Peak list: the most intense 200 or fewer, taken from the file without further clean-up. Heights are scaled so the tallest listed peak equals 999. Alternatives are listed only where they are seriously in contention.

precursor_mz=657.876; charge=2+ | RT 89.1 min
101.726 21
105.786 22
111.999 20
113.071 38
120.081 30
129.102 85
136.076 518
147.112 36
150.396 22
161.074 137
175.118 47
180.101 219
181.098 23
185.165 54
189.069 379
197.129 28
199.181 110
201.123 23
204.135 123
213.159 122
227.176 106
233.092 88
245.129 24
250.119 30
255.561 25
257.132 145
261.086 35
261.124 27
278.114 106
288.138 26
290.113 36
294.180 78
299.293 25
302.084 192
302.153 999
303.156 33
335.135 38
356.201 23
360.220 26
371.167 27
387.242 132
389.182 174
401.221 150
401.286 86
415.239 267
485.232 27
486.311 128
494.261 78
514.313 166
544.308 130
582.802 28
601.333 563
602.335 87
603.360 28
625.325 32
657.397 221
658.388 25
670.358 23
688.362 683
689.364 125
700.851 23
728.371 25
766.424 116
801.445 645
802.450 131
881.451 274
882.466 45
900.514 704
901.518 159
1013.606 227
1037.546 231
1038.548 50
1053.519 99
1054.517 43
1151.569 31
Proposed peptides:
1. GMLIVLSGPSGVGK (0.99)
Mods: none | Molecular formula: C58H103N15O17S | Calculated monoisotopic mass: 1313.7377 Da | Intensity explained: 65% | Cleavages seen: 10 of 13 | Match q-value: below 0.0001 | Precursor neutral mass: 1313.737 Da | Order not fixed by the main ion series: G1-M2, P9-S10, G11-V12
Peak identities:
- y1 +K, 147.11
- y2 +G, 204.14
- y4 +GV, 360.22
- y6 +PS, 544.31
- y7 +G, 601.33
- y8 +S, 688.36
- y9 +L, 801.45
- y9++, 401.22
- y10 +V, 900.51
- y11 +I, 1013.61
- b2 +GM, 189.07
- b3 +L, 302.15
- b4 +I, 415.24
- b5 +V, 514.31
- y1-H2O, 129.10
- y8-H2O, 670.36
- a2, 161.07
- a4, 387.24
- a5, 486.31
- internal IV-CO, 185.17
- internal LI-CO, 199.18
- internal LS, 201.12
- internal IV, 213.16
- internal LI, 227.18
- b3 iso1, 303.16
- y7 iso1, 602.34
- y8 iso1, 689.36
- y9 iso1, 802.45
- y10 iso1, 901.52

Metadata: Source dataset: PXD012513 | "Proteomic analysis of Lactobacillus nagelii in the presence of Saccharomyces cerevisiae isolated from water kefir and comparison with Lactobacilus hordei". The sample: organism: Liquorilactobacillus hordei; strain: TMW 1.1822; material: whole culture cells; treatment: none (single culture); time: 10 hour; medium: water kefir medium. Digestion protease: trypsin. Spectra were recorded on Q Exactive HF using HCD fragmentation.